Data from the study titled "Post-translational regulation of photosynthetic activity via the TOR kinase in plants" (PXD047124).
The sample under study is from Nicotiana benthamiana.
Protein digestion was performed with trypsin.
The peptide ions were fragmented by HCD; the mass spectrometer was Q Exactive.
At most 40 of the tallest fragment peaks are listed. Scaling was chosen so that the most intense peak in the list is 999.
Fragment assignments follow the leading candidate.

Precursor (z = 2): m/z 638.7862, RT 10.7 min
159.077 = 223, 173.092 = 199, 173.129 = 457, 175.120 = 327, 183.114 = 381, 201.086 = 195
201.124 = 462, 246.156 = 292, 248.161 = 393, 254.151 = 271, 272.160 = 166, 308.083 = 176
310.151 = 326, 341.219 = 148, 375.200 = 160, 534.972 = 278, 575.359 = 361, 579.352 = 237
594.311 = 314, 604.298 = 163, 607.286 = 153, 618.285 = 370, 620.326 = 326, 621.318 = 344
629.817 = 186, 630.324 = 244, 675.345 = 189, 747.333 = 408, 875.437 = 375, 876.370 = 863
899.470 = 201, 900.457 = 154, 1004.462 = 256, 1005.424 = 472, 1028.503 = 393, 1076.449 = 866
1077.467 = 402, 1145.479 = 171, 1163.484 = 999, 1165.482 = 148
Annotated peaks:
159.08: int(SA)
173.09: int(AE-CO)
173.13: a2
175.12: y1
183.11: b2-H2O
201.09: int(AE)
201.12: b2
246.16: y2
254.15: b3-H2O
272.16: b3
375.20: y3
618.29: y5
747.33: y6
876.37: y7
1005.42: y8
1076.45: y9
1145.48: y10-H2O
1163.48: y10
Proposed sequence: ISAEEENEEAR
Assignment confidence: very high
PTMs: none
Calculated monoisotopic mass: 1275.5579 Da
Mass error: -0.0 ppm
Share of listed intensity explained: 56%
Bond coverage: 9 of 10
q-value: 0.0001
Measured neutral mass: 1275.558 Da
Residues the ladder does not order: N7-E8